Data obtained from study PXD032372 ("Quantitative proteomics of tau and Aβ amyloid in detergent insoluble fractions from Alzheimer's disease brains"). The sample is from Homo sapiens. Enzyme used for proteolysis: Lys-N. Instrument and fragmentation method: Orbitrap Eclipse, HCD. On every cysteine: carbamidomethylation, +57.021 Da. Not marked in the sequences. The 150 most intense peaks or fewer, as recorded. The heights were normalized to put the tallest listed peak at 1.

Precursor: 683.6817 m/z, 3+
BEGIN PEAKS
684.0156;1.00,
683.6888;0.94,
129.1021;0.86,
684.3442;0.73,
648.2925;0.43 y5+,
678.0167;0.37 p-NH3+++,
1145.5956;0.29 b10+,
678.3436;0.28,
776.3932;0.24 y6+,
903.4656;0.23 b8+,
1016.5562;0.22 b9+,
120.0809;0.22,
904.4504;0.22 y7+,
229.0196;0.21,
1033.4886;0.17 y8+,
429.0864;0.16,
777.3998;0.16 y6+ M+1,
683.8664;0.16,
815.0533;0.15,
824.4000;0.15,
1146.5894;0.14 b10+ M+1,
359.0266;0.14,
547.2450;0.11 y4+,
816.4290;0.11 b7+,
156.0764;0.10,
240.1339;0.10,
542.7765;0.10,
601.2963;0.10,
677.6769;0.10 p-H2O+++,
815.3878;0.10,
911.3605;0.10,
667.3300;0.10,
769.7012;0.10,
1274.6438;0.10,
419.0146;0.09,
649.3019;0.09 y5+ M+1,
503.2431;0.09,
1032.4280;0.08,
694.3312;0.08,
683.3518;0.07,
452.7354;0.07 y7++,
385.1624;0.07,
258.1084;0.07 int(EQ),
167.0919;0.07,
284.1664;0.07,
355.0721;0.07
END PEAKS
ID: SSWRVISSIEQKTERNE (good, 90%)
Chemical formula: C86H141N27O31
Calculated mass: 2048.0287 Da
Precursor mass error: -2.6 ppm
Intensity explained: 32%
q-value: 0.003
Precursor neutral mass: 2048.023 Da
Peptide ends: one end was not made by the enzyme